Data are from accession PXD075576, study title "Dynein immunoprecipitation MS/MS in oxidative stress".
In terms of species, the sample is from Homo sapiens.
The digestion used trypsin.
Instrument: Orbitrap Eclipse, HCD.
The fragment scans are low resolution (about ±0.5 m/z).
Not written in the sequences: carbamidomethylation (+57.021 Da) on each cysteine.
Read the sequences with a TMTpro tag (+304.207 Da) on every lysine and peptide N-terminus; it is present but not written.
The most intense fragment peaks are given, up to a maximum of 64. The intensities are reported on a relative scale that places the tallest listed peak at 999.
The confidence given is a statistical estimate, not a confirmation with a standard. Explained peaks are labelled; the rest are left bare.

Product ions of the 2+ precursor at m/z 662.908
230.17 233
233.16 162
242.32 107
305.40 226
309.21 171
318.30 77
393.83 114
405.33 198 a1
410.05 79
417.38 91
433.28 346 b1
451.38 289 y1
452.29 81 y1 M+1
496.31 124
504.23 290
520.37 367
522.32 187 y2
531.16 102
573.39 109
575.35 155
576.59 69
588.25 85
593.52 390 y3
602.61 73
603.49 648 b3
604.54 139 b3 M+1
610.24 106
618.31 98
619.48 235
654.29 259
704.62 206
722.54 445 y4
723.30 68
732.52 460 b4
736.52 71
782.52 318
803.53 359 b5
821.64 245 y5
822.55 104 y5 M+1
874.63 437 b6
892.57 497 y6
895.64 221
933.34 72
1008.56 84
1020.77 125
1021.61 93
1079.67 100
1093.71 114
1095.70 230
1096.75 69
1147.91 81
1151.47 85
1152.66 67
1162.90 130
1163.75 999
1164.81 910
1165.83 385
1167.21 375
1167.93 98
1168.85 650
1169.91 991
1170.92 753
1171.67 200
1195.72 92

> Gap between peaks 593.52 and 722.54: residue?
A difference of 129.02 is observed; it matches glutamate (E), residue mass 129.04.

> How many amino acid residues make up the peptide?
A total of 7 residues.

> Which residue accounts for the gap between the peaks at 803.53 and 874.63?
The separation is 71.10, consistent with alanine (A) at residue mass 71.04.

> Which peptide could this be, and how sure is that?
{"QAVEAAK": 0.99}

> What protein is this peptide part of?
Small ribosomal subunit protein mS22 (MRPS22, P82650), residues 117 to 123.